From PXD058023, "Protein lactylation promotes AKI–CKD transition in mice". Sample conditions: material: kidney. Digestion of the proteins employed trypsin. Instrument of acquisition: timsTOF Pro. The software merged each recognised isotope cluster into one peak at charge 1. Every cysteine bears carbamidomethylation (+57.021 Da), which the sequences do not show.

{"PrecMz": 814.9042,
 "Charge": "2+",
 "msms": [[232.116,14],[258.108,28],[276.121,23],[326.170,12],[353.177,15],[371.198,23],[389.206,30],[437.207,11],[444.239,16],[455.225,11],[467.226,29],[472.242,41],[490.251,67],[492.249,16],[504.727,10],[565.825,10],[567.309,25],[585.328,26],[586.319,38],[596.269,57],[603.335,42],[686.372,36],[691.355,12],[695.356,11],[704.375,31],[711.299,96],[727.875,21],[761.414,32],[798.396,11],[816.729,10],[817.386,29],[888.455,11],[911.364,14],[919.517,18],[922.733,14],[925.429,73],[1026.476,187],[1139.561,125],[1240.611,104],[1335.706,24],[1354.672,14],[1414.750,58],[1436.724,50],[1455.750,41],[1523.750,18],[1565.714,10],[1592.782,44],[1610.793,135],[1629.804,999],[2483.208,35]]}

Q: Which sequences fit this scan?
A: SSTLTLTK(+86.04)DEYER
Probability correct: 90%

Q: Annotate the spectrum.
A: b3-H2O 258.108, b3 276.121, b4-H2O 371.198, b4 389.206, y3 467.226, b5-H2O 472.242, b5 490.251, b6-H2O 585.328, y4 596.269, b6 603.335, b7-H2O 686.372, y5 711.299, y11²⁺ 727.875, y6 925.429, y7 1026.476, y8 1139.561, y9 1240.611, y11-H2O 1436.724, y12-H2O 1523.750

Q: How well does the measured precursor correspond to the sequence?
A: The m/z should be 814.9043 in theory, so the error is -0.2 ppm.

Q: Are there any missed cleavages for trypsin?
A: None were missed.

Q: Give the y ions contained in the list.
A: y3, y4, y5, y6, y7, y8, y9 and y11.

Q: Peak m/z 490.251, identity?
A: Ion b5 is the peak at m/z 490.251: the first 5 residues (SSTLT), charge 1+.